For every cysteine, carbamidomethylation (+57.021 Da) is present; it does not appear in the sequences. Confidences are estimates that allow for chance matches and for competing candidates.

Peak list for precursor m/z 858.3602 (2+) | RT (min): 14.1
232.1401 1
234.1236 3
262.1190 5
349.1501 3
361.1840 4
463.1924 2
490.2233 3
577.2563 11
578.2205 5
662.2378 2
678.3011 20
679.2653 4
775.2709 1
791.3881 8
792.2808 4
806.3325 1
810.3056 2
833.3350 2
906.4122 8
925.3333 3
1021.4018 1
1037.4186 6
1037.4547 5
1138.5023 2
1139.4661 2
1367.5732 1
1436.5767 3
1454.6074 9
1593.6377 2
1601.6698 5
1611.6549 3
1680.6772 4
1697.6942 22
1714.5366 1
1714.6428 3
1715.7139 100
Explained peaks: 232.1401 = y2 | 361.1840 = y3 | 490.2233 = y4 | 577.2563 = y5 | 678.3011 = y6 | 791.3881 = y7 | 906.4122 = y8 | 1037.4547 = y9 | 1138.5023 = y10 | 1367.5732 = y12 | 1454.6074 = y13 | 1601.6698 = y14 | 262.1190 = b2 | 349.1501 = b3 | 463.1924 = b4 | 578.2205 = b5 | 679.2653 = b6 | 810.3056 = b7 | 925.3333 = b8 | 1139.4661 = b10 | 662.2378 = b6-NH3 | 234.1236 = a2 | 1715.7139 = precursor
Top candidate: NFSNDTMDITSEEGR (99%)
Mods: none
Calculated mass: 1714.7104 Da
Mass error: -2.7 ppm
Matched intensity: 80%
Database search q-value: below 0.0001
Taxon: Akkermansia muciniphila
Precursor neutral mass: 1714.706 Da

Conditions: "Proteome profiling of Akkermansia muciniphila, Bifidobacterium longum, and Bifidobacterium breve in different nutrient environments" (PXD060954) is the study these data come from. Sample organism: Akkermansia muciniphila ATCC BAA-835. Sample details: strain: ATCC BAA-835; treatment: monoculture; medium: BHI base medium; material: cell pellet; time: 24 h. The digestion used trypsin. The instrument in this experiment was timsTOF Pro.